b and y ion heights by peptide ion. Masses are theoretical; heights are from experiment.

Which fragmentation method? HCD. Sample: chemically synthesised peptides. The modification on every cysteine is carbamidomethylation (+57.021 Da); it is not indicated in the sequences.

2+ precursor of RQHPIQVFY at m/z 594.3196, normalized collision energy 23
1006.558 : 39 <b8>
903.472 : 19 <y7>
859.490 : 308 <b7>
766.413 : 101 <y6>
760.421 : 162 <b6>
632.363 : 150 <b5>
556.277 : 58 <y4>
503.783 : 603 <b8++>
430.248 : 999 <b7++>
428.218 : 31 <y3>
422.226 : 197 <b3>
380.714 : 400 <b6++>
329.150 : 228 <y2>
316.685 : 11 <b5++>
285.167 : 29 <b2>
182.081 : 76 <y1>

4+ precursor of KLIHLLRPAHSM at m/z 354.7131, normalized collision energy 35
924.508 : 193 <y8>
811.424 : 220 <y7>
698.340 : 52 <y6>
605.413 : 26 <b5>
587.829 : 66 <y10++>
542.239 : 107 <y5>
531.287 : 589 <y9++>
521.848 : 217 <b9++>
492.329 : 82 <b4>
486.329 : 27 <b8++>
462.758 : 272 <y8++>
437.803 : 44 <b7++>
429.917 : 54 <y11+++>
406.216 : 208 <y7++>
392.222 : 263 <y10+++>
374.149 : 84 <y3>
355.270 : 185 <b3>
354.527 : 317 <y9+++>
349.674 : 26 <y6++>
303.210 : 21 <b5++>
246.668 : 39 <b4++>
242.186 : 89 <b2>
237.090 : 689 <y2>
150.058 : 999 <y1>

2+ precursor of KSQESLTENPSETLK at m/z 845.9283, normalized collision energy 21
1218.621 : 443 <y11>
1018.505 : 779 <y9>
1017.485 : 557 <b9>
917.457 : 249 <y8>
903.442 : 624 <b8>
788.415 : 780 <y7>
781.881 : 969 <y14++>
772.876 : 153 <b14++>
738.365 : 209 <y13++>
674.372 : 999 <y6>
673.352 : 546 <b6>
560.267 : 167 <b5>
473.235 : 275 <b4>
361.245 : 453 <y3>
147.113 : 223 <y1>

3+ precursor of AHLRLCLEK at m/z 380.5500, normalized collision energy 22
864.487 : 16 <b7>
818.455 : 2 <y6>
751.403 : 18 <b6>
662.354 : 6 <y5>
591.373 : 3 <b5>
534.803 : 167 <y8++>
497.269 : 205 <b8++>
478.288 : 6 <b4>
466.273 : 999 <y7++>
432.747 : 117 <b7++>
409.731 : 77 <y6++>
389.239 : 15 <y3>
376.205 : 141 <b6++>
322.187 : 25 <b3>
296.190 : 9 <b5++>
276.155 : 14 <y2>
275.139 : 2 <y4++>
239.648 : 23 <b4++>
209.103 : 376 <b2>
147.113 : 137 <y1>

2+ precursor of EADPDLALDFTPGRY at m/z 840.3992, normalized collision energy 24
1479.711 : 32 <y13>
1364.684 : 161 <y12>
1267.632 : 33 <y11>
1188.542 : 119 <b11>
1152.605 : 79 <y10>
1087.494 : 69 <b10>
1039.521 : 445 <y9>
968.484 : 500 <y8>
940.426 : 56 <b9>
855.400 : 492 <y7>
825.399 : 164 <b8>
775.878 : 8 <y14++>
749.862 : 40 <b14++>
740.373 : 398 <y6>
740.359 : 398 <y13++>
712.315 : 283 <b7>
682.846 : 840 <y12++>
641.278 : 270 <b6>
593.304 : 374 <y5>
576.806 : 5 <y10++>
528.194 : 57 <b5>
520.264 : 3 <y9++>
492.257 : 999 <y4>
395.204 : 41 <y3>
338.182 : 14 <y2>
316.114 : 119 <b3>
201.087 : 37 <b2>
182.081 : 5 <y1>

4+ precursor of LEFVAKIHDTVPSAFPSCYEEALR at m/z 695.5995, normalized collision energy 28
1253.689 : 102 <b11>
1124.504 : 221 <y9>
1027.451 : 192 <y8>
940.419 : 175 <y7>
920.486 : 51 <b17++>
828.443 : 307 <b15++>
780.389 : 282 <y6>
754.909 : 265 <b14++>
719.390 : 66 <b13++>
667.336 : 60 <b18+++>
636.290 : 101 <y10++>
627.348 : 138 <b11++>
617.325 : 216 <y5>
613.993 : 29 <b17+++>
577.814 : 63 <b10++>
562.756 : 999 <y9++>
560.308 : 38 <b5>
489.271 : 81 <b4>
488.283 : 152 <y4>
470.713 : 70 <y7++>
390.202 : 87 <b3>
359.240 : 58 <y3>
243.134 : 190 <b2>
175.119 : 70 <y1>

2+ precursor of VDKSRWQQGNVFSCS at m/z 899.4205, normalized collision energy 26
1532.760 : 465 <b13>
1298.660 : 748 <b11>
1028.527 : 436 <b8>
900.469 : 656 <b7>
846.899 : 601 <b14++>
792.373 : 614 <y13++>
766.884 : 702 <b13++>
723.368 : 738 <b12++>
649.834 : 961 <b11++>
600.299 : 456 <b10++>
500.181 : 856 <y4>
266.081 : 999 <y2>

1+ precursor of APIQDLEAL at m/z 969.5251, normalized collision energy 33
838.430 : 126 <b8>
767.393 : 427 <b7>
688.351 : 34 <y6>
638.351 : 238 <b6>
525.267 : 999 <b5>
445.266 : 33 <y4>
410.240 : 400 <b4>
282.181 : 349 <b3>
203.139 : 35 <y2>
169.097 : 646 <b2>
132.102 : 38 <y1>

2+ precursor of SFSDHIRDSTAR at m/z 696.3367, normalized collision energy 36
1217.555 : 70 <b11>
958.438 : 174 <b8>
579.286 : 18 <y10++>
574.226 : 86 <b5>
549.263 : 121 <y5>
535.771 : 20 <y9++>
478.257 : 999 <y8++>
434.236 : 373 <y4>
409.728 : 14 <y7++>
246.156 : 19 <y2>
235.108 : 73 <b2>
175.119 : 262 <y1>

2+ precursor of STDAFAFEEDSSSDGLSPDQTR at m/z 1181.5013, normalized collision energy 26
1987.852 : 23 <y18>
1840.783 : 234 <y17>
1769.746 : 320 <y16>
1746.698 : 62 <b17>
1659.666 : 66 <b16>
1622.678 : 396 <y15>
1493.635 : 348 <y14>
1489.560 : 21 <b14>
1364.592 : 333 <y13>
1249.566 : 316 <y12>
1200.469 : 54 <b11>
1162.533 : 249 <y11>
1113.437 : 73 <b10>
1075.501 : 263 <y10>
998.410 : 71 <b9>
994.429 : 44 <y18++>
988.469 : 152 <y9>
873.442 : 348 <y8>
869.368 : 128 <b8>
816.421 : 67 <y7>
740.325 : 141 <b7>
703.337 : 999 <y6>
616.305 : 989 <y5>
593.257 : 236 <b6>
522.219 : 200 <b5>
404.225 : 135 <y3>
375.151 : 242 <b4>
304.114 : 123 <b3>
276.167 : 98 <y2>
189.087 : 17 <b2>
175.119 : 54 <y1>

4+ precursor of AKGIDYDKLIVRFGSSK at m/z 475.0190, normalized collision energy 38
1249.726 : 90 <y11>
1134.699 : 98 <y10>
1006.604 : 755 <y9>
893.520 : 999 <y8>
891.457 : 26 <b8>
849.465 : 50 <y15++>
780.436 : 815 <y7>
764.412 : 583 <y13++>
706.898 : 242 <y12++>
681.368 : 322 <y6>
648.335 : 46 <b6>
625.367 : 397 <y11++>
609.344 : 27 <y16+++>
567.853 : 527 <y10++>
566.646 : 114 <y15+++>
555.310 : 35 <b15+++>
547.638 : 65 <y14+++>
525.267 : 289 <y5>
509.944 : 176 <y13+++>
503.806 : 721 <y9++>
502.774 : 21 <b9++>
485.272 : 205 <b5>
471.601 : 200 <y12+++>
447.264 : 816 <y8++>
417.247 : 47 <y11+++>
390.722 : 285 <y7++>
378.905 : 39 <y10+++>
378.198 : 187 <y4>
370.245 : 71 <b4>
341.188 : 51 <y6++>
321.177 : 154 <y3>
263.137 : 18 <y5++>
257.161 : 85 <b3>
243.140 : 45 <b5++>
234.145 : 356 <y2>
200.139 : 434 <b2>
147.113 : 870 <y1>

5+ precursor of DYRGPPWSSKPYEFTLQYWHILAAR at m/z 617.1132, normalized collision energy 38
1518.822 : 42 <y12>
1371.753 : 48 <y11>
1270.705 : 76 <y10>
1174.564 : 55 <b10>
1157.621 : 217 <y9>
1046.469 : 103 <b9>
1029.563 : 364 <y8>
959.437 : 97 <b8>
954.494 : 89 <y15++>
905.967 : 48 <y14++>
872.405 : 126 <b7>
866.500 : 465 <y7>
824.436 : 88 <y13++>
782.365 : 41 <b13++>
759.914 : 35 <y12++>
686.380 : 51 <y11++>
680.420 : 706 <y6>
636.665 : 43 <y15+++>
635.856 : 110 <y10++>
589.273 : 144 <b5>
579.314 : 81 <y9++>
543.361 : 559 <y5>
515.285 : 83 <y8++>
492.220 : 999 <b4>
436.706 : 34 <b7++>
435.199 : 206 <b3>
433.753 : 99 <y7++>
430.277 : 609 <y4>
343.666 : 238 <b6++>
340.714 : 362 <y6++>
317.193 : 246 <y3>
295.140 : 585 <b5++>
246.614 : 88 <b4++>
246.156 : 76 <y2>
218.103 : 65 <b3++>
175.119 : 260 <y1>

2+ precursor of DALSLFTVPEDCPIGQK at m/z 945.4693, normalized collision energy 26
1590.783 : 11 <y14>
1503.751 : 24 <y13>
1390.667 : 134 <y12>
1243.599 : 165 <y11>
1142.551 : 120 <y10>
1043.483 : 999 <y9>
847.456 : 21 <b8>
817.387 : 29 <y7>
748.388 : 37 <b7>
702.360 : 79 <y6>
647.340 : 52 <b6>
571.779 : 5 <y10++>
542.330 : 77 <y5>
522.245 : 14 <y9++>
500.271 : 54 <b5>
387.187 : 82 <b4>
332.193 : 45 <y3>
300.155 : 59 <b3>
275.171 : 3 <y2>
187.071 : 33 <b2>
147.113 : 12 <y1>

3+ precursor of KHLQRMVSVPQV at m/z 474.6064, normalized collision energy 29
1079.614 : 58 <b9>
980.546 : 18 <b8>
893.514 : 12 <b7>
652.866 : 182 <b11++>
628.366 : 12 <y6>
588.837 : 153 <b10++>
578.829 : 15 <y10++>
540.311 : 999 <b9++>
522.287 : 12 <y9++>
490.777 : 223 <b8++>
447.261 : 35 <b7++>
343.198 : 61 <y3>
332.206 : 9 <b5++>
266.161 : 19 <b2>
246.145 : 27 <y2>
118.086 : 208 <y1>